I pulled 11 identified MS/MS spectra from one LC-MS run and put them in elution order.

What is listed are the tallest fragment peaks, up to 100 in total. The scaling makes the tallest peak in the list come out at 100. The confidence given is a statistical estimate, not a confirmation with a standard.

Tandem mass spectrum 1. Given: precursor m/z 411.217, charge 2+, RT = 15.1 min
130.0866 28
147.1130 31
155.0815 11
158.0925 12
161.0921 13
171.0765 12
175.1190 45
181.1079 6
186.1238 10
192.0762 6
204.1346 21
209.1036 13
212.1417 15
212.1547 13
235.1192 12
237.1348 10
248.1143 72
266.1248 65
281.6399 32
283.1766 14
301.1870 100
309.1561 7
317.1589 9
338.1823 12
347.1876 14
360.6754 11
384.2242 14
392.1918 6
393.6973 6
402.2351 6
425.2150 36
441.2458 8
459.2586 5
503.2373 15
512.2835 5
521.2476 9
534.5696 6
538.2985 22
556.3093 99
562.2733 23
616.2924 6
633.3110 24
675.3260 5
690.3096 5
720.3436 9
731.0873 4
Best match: GAHPGTPGK (prob. 0.99)
Share of listed intensity explained: 65%
What each peak is: 130.0866 = y1-NH3, 147.1130 = y1, 155.0815 = PG internal, 181.1079 = AH-CO internal, 186.1238 = y2-H2O, 204.1346 = y2, 209.1036 = AH internal, 235.1192 = HP internal, 248.1143 = b3-H2O, 266.1248 = b3, 283.1766 = y3-H2O, 301.1870 = y3, 338.1823 = y7-H2O 2+, 347.1876 = y7 2+, 384.2242 = y4-H2O, 402.2351 = y4, 441.2458 = y5-H2O, 459.2586 = y5, 503.2373 = b6-H2O, 521.2476 = b6, 538.2985 = y6-H2O, 556.3093 = y6, 675.3260 = b8

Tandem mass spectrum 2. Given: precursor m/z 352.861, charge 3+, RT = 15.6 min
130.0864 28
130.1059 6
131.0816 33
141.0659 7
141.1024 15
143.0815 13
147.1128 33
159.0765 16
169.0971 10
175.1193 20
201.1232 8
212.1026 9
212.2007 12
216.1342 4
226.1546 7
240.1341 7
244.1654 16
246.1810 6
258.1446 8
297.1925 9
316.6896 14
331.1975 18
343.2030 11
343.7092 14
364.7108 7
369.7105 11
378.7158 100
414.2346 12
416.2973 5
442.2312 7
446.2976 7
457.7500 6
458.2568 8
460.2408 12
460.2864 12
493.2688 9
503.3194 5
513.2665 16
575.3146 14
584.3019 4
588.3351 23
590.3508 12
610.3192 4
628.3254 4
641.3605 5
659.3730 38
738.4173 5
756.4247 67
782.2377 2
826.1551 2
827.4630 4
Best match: AASAPAKESPK (prob. 0.99)
Share of listed intensity explained: 76%
What each peak is: 130.0864 = y1-NH3, 131.0816 = AS-CO internal, 141.0659 = AS-H2O internal, 141.1024 = AP-CO internal, 143.0815 = b2, 147.1128 = y1, 159.0765 = AS internal, 169.0971 = AP internal, 212.1026 = b3-H2O, 226.1546 = y2-H2O, 240.1341 = APA internal, 244.1654 = y2, 258.1446 = KE internal, 297.1925 = PAK internal, 331.1975 = y3, 369.7105 = y7-H2O 2+, 378.7158 = y7 2+, 414.2346 = y8 2+, 442.2312 = y4-H2O, 457.7500 = y9 2+, 460.2408 = y4, 493.2688 = y10 2+, 513.2665 = PAKES internal, 588.3351 = y5, 610.3192 = PAKESP internal, 641.3605 = y6-H2O, 659.3730 = y6, 738.4173 = y7-H2O, 756.4247 = y7, 827.4630 = y8

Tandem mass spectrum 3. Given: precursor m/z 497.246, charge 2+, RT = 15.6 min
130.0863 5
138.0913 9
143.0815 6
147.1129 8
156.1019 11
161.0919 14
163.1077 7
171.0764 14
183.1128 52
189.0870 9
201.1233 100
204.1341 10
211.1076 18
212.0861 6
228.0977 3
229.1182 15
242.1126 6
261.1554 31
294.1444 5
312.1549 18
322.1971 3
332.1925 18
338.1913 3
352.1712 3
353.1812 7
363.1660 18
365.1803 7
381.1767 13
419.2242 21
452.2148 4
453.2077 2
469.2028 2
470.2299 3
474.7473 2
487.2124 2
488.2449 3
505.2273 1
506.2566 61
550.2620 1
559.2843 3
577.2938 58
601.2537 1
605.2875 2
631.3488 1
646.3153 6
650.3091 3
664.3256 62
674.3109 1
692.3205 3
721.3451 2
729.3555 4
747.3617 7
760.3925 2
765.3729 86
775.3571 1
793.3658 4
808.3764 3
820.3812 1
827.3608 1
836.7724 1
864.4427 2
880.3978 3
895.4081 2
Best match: EVTSASSAGGK (prob. 0.99)
Share of listed intensity explained: 73%
What each peak is: 130.0863 = y1-NH3, 147.1129 = y1, 161.0919 = TS-CO internal, 171.0764 = TS-H2O internal, 189.0870 = TS internal, 201.1233 = a2, 204.1341 = y2, 211.1076 = b2-H2O, 229.1182 = b2, 261.1554 = y3, 312.1549 = b3-H2O, 332.1925 = y4, 419.2242 = y5, 488.2449 = prec-H2O 2+, 506.2566 = y6, 559.2843 = y7-H2O, 577.2938 = y7, 646.3153 = y8-H2O, 664.3256 = y8, 747.3617 = y9-H2O, 765.3729 = y9, 864.4427 = y10

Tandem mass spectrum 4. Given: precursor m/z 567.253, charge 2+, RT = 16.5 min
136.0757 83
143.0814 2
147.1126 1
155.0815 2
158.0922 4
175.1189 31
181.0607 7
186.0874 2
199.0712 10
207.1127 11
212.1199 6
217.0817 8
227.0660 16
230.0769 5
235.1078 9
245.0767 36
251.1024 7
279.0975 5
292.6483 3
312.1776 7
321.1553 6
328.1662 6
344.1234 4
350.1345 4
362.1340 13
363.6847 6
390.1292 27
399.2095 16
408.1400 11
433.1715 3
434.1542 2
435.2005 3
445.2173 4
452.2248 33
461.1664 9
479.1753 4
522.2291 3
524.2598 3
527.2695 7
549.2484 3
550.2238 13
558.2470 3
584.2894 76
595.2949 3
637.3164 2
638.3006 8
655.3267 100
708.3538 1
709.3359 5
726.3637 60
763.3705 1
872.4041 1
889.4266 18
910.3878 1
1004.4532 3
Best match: EDYAAGQSHR (prob. 0.99)
Share of listed intensity explained: 83%
What each peak is: 136.0757 = imm Y, 143.0814 = AA internal, 158.0922 = y1-NH3, 175.1189 = y1, 186.0874 = GQ internal, 207.1127 = YA-CO internal, 217.0817 = a2, 227.0660 = b2-H2O, 235.1078 = YA internal, 245.0767 = b2, 251.1024 = DY-CO internal, 279.0975 = DY internal, 292.6483 = y5 2+, 312.1776 = y2, 328.1662 = y6 2+, 350.1345 = DYA internal, 363.6847 = y7 2+, 390.1292 = b3-H2O, 399.2095 = y3, 408.1400 = b3, 445.2173 = y8 2+, 461.1664 = b4-H2O, 479.1753 = b4, 527.2695 = y4, 558.2470 = prec-H2O 2+, 584.2894 = y5, 637.3164 = y6-H2O, 638.3006 = y6-NH3, 655.3267 = y6, 708.3538 = y7-H2O, 709.3359 = y7-NH3, 726.3637 = y7, 872.4041 = y8-NH3, 889.4266 = y8, 1004.4532 = y9

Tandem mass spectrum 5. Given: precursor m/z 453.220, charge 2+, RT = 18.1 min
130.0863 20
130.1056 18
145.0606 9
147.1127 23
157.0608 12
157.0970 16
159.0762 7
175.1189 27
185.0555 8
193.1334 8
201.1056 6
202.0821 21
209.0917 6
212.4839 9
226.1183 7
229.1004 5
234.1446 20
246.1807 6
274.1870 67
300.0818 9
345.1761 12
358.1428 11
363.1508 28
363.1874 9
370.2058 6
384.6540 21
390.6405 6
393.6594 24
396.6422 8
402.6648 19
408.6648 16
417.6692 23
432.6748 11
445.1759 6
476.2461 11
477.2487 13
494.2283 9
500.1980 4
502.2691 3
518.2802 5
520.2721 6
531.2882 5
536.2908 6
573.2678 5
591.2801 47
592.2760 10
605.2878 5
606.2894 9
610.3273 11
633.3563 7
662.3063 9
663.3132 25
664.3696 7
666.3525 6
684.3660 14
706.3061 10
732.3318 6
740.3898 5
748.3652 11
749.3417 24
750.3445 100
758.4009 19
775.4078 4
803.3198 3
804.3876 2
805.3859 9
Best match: GVSGESDVR (prob. 0.99)
Share of listed intensity explained: 18%
What each peak is: 157.0970 = b2, 175.1189 = y1, 226.1183 = b3-H2O, 274.1870 = y2, 476.2461 = y4, 605.2878 = y5, 662.3063 = y6, 749.3417 = y7

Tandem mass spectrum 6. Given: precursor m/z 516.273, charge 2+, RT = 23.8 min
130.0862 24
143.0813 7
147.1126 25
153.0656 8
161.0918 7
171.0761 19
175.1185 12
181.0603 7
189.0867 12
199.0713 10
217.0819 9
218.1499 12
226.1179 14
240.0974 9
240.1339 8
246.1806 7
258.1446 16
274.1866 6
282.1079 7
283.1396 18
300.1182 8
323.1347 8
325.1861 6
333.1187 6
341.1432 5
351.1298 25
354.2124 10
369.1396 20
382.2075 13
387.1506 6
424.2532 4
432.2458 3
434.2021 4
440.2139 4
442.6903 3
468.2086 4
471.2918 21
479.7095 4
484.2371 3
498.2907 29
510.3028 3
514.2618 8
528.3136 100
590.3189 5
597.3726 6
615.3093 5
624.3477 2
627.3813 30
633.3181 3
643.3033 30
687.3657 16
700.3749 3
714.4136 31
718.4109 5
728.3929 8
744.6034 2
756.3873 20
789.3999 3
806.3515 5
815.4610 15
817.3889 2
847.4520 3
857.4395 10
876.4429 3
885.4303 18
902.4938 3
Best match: ESTSVGPQVK (prob. 0.99)
Share of listed intensity explained: 50%
What each peak is: 130.0862 = y1-NH3, 147.1126 = y1, 189.0867 = a2, 199.0713 = b2-H2O, 217.0819 = b2, 226.1179 = PQ internal, 246.1806 = y2, 283.1396 = GPQ internal, 300.1182 = b3-H2O, 325.1861 = PQV internal, 382.2075 = VGPQ internal, 387.1506 = b4-H2O, 471.2918 = y4, 528.3136 = y5, 627.3813 = y6, 714.4136 = y7, 815.4610 = y8, 857.4395 = a9, 885.4303 = b9, 902.4938 = y9

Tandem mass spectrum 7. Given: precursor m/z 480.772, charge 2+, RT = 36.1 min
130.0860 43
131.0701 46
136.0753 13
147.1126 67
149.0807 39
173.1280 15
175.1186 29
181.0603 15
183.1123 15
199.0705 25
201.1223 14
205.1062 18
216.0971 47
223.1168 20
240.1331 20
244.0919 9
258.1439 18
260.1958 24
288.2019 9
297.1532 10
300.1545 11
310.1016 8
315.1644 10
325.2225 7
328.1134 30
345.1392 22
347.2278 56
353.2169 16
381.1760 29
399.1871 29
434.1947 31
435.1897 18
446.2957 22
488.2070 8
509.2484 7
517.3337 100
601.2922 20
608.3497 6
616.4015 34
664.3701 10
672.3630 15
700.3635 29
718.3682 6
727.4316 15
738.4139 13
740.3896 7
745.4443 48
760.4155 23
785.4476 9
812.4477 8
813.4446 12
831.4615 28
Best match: TNEVAVSIK (prob. 0.99)
Share of listed intensity explained: 54%
What each peak is: 130.0860 = y1-NH3, 147.1126 = y1, 173.1280 = SI-CO internal, 183.1123 = SI-H2O internal, 199.0705 = b2-NH3, 201.1223 = SI internal, 216.0971 = b2, 240.1331 = AVS-H2O internal, 244.0919 = NE internal, 258.1439 = AVS internal, 260.1958 = y2, 300.1545 = EVA internal, 328.1134 = b3-NH3, 345.1392 = b3, 347.2278 = y3, 446.2957 = y4, 517.3337 = y5, 616.4015 = y6, 727.4316 = y7-H2O, 745.4443 = y7

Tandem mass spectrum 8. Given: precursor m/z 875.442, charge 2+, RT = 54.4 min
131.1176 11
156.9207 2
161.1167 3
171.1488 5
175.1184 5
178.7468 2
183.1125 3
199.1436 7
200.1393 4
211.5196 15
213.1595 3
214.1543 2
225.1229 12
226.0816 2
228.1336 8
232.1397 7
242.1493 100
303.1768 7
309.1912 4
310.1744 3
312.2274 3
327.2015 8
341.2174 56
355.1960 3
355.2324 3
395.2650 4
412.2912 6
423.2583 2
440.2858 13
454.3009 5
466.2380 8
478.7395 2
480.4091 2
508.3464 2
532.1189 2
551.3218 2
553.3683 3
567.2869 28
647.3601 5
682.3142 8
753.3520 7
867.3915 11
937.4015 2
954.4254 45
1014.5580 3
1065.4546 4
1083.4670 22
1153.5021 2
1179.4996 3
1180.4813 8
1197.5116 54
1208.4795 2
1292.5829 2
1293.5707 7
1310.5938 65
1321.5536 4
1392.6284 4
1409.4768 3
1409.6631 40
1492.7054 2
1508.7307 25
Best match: LQVVLNESNADTYAGR (prob. 0.99)
Share of listed intensity explained: 87%
What each peak is: 171.1488 = VV-CO internal, 175.1184 = y1, 199.1436 = VV internal, 200.1393 = QV-CO internal, 213.1595 = VL internal, 214.1543 = a2, 225.1229 = b2-NH3, 228.1336 = QV internal, 232.1397 = y2, 242.1493 = b2, 303.1768 = y3, 312.2274 = VVL internal, 327.2015 = QVV internal, 341.2174 = b3, 412.2912 = a4, 423.2583 = b4-NH3, 440.2858 = b4, 466.2380 = y4, 553.3683 = b5, 567.2869 = y5, 682.3142 = y6, 753.3520 = y7, 867.3915 = y8, 937.4015 = y9-NH3, 954.4254 = y9, 1065.4546 = y10-H2O, 1083.4670 = y10, 1179.4996 = y11-H2O, 1180.4813 = y11-NH3, 1197.5116 = y11, 1292.5829 = y12-H2O, 1293.5707 = y12-NH3, 1310.5938 = y12, 1392.6284 = y13-NH3, 1409.6631 = y13, 1508.7307 = y14

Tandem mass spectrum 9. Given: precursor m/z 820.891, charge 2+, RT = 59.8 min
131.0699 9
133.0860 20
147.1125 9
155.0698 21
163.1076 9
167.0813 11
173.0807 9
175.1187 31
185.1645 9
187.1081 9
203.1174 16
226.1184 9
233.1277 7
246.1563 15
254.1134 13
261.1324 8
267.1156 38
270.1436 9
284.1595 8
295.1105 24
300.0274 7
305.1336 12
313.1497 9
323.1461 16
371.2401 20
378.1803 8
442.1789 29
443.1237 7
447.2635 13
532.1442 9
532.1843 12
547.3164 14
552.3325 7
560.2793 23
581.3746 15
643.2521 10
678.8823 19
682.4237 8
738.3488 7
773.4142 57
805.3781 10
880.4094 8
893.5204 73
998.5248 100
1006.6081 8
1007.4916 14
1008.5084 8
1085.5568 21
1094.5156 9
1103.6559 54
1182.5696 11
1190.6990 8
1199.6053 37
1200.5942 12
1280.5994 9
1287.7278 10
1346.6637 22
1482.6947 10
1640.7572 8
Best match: M(ox)FFNSPQPESAITR (prob. 0.99)
Share of listed intensity explained: 43%
What each peak is: 175.1187 = y1, 226.1184 = PQ internal, 267.1156 = a2, 295.1105 = b2, 313.1497 = SPQ internal, 371.2401 = y3-H2O, 378.1803 = b3-CH4SO, 442.1789 = b3, 547.3164 = y5, 643.2521 = b5, 773.4142 = y7, 998.5248 = y9, 1085.5568 = y10, 1182.5696 = y11-NH3, 1199.6053 = y11, 1346.6637 = y12

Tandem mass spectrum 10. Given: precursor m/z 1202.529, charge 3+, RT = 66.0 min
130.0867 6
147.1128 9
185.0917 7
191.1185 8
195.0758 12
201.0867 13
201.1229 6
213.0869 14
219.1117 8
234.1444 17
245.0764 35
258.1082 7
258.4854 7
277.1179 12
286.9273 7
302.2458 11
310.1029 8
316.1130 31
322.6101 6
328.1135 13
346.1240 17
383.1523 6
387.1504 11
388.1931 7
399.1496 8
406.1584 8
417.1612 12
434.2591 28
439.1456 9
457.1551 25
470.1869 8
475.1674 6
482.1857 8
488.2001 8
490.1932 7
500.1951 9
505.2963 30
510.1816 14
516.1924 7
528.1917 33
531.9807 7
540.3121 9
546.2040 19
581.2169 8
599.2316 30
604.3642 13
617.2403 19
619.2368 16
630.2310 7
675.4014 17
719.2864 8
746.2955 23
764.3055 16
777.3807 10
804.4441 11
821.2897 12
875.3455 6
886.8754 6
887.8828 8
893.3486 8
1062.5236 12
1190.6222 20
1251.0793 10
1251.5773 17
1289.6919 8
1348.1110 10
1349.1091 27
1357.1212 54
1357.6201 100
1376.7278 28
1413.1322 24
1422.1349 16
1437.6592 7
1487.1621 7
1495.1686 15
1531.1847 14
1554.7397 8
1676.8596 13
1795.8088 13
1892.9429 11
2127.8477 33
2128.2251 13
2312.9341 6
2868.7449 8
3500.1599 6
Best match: ETDEAAFEPDYNESDSESNVSVKEEEAVASISK (prob. 0.99)
Share of listed intensity explained: 68%
What each peak is: 130.0867 = y1-NH3, 147.1128 = y1, 191.1185 = AF-CO internal, 201.0867 = EA internal, 201.1229 = SI internal, 213.0869 = b2-H2O, 219.1117 = AF internal, 234.1444 = y2, 245.0764 = DE internal, 277.1179 = FE internal, 316.1130 = DEA internal, 328.1135 = b3-H2O, 346.1240 = b3, 387.1504 = DEAA internal, 417.1612 = TDEA internal, 434.2591 = y4, 457.1551 = b4-H2O, 475.1674 = b4, 490.1932 = PDYN internal, 505.2963 = y5, 528.1917 = b5-H2O, 546.2040 = b5, 599.2316 = b6-H2O, 604.3642 = y6, 617.2403 = b6, 619.2368 = PDYNE internal, 675.4014 = y7, 746.2955 = b7-H2O, 764.3055 = b7, 804.4441 = y8, 875.3455 = b8-H2O, 893.3486 = b8, 1062.5236 = y10, 1190.6222 = y11, 1251.0793 = y23 2+, 1251.5773 = y23 2+ iso1, 1289.6919 = y12, 1348.1110 = y25-H2O 2+, 1357.1212 = y25 2+, 1357.6201 = y25 2+ iso1, 1376.7278 = y13, 1413.1322 = y26-NH3 2+, 1495.1686 = y27 2+, 1676.8596 = y16, 1892.9429 = y18

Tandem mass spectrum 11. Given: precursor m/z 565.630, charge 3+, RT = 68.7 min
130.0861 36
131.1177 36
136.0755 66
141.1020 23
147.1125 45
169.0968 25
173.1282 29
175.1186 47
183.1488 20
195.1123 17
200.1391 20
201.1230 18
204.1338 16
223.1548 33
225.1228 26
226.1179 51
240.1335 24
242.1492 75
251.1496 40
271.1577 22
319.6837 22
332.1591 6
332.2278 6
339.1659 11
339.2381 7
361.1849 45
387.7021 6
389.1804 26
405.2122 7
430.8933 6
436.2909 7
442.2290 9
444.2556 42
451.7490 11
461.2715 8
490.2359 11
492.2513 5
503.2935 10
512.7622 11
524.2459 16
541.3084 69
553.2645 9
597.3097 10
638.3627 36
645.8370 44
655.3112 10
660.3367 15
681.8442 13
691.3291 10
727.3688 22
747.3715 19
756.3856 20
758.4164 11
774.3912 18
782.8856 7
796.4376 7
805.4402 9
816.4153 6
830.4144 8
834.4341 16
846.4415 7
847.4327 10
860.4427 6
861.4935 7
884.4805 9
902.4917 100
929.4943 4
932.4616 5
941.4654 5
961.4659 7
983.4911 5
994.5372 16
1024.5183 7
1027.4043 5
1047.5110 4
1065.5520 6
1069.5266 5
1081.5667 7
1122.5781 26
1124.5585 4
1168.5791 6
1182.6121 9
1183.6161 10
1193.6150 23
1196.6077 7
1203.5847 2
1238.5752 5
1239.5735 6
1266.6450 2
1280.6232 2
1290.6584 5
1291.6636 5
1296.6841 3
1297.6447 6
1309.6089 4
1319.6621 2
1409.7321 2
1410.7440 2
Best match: LQYPAGYPSEKEGKK (prob. 0.99)
Share of listed intensity explained: 39%
What each peak is: 130.0861 = y1-NH3, 136.0755 = imm Y, 147.1125 = y1, 225.1228 = b2-NH3, 226.1179 = PAG internal, 242.1492 = b2, 332.1591 = YPA internal, 332.2278 = y3, 389.1804 = QYP internal, 405.2122 = b3, 430.8933 = y12 3+, 442.2290 = PSEK internal, 451.7490 = y8 2+, 461.2715 = y4, 597.3097 = y11 2+, 645.8370 = y12 2+, 727.3688 = y13 2+, 782.8856 = y14-NH3 2+, 805.4402 = y7, 884.4805 = y8-H2O, 902.4917 = y8, 1065.5520 = y9, 1122.5781 = y10, 1193.6150 = y11, 1290.6584 = y12, 1291.6636 = y12 iso1
Apparently also in the isolation window: KALAAGGYDVEKNNSR/3 at m/z 564.96, with 175.1186 = y1, 200.1391 = b2, 490.2359 = y4, 747.3715 = y6, 846.4415 = y7, 847.4327 = b9, 961.4659 = y8, 1238.5752 = y11, 1309.6089 = y12

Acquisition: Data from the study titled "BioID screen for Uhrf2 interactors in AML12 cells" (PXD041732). The specimen is from Mus musculus. Cells lysed in BioID buffer; biotinylated proteins captured on streptavidin Dynabeads, washed, on-bead trypsin digestion overnight; peptides in 3% acetonitrile/0.1% formic acid analysed by LC-MS/MS on a Q Exactive HF. Conditions of this sample: strain: AML12; material: hepatocyte cell line cells; genotype: doxycycline-inducible Uhrf2-BioID; treatment: doxycycline + MG-132; dose: doxycycline 10 ug/ml, MG-132 5 uM; medium: DMEM, 10% FBS, 1% penicillin/streptomycin, 50 uM biotin; extract: streptavidin pull-down of biotinylated proteins. Digest: trypsin. MS used: Q Exactive HF.